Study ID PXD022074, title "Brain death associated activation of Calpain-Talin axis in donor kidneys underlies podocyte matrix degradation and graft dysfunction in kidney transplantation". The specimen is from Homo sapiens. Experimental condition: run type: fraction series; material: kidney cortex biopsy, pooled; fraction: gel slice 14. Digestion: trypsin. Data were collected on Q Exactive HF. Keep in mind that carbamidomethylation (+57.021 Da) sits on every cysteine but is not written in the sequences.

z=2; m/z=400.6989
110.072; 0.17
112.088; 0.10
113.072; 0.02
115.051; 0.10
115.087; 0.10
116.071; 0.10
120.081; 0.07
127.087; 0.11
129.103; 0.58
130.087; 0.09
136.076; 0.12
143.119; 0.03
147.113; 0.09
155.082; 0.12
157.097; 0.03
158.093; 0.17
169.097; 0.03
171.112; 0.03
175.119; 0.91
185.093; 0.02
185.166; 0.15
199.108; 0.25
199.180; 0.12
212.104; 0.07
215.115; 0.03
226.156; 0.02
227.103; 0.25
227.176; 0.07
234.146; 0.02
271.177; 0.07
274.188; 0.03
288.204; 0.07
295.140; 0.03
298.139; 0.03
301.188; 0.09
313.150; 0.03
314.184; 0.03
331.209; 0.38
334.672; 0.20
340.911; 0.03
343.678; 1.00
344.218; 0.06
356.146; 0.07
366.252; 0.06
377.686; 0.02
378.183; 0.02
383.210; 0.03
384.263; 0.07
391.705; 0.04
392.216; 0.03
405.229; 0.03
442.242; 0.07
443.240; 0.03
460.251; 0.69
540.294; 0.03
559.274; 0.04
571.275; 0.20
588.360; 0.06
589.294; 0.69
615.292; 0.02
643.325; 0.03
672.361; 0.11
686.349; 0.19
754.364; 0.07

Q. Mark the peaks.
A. 343.678 = y6 2+, 175.119 = y1, 460.251 = y4, 589.294 = y5, 129.103 = internal-GV-CO, 331.209 = y3, 199.108 = internal-PE-CO, 227.103 = internal-PE, 334.672 = y6-H2O 2+, 686.349 = y6, 158.093 = y1-NH3, 155.082 = internal-GP, 127.087 = internal-GP-CO, 115.051 = b2, 112.088 = imm R-NH3, 212.104 = b3, 442.242 = y4-H2O, 356.146 = internal-PEE, 314.184 = y3-NH3, 157.097 = internal-GV, 274.188 = y2

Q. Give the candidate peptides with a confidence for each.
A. GGPEEGVR, 99%

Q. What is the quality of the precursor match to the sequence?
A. The calculated m/z equals 400.6985; accordingly, the error equals +1.0 ppm.

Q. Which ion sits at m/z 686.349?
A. The ion observed at m/z 686.349 is y6. It represents the last 6 residues (PEEGVR), charge 1+.

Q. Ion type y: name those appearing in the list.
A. y1, y2, y3, y4, y5 and y6.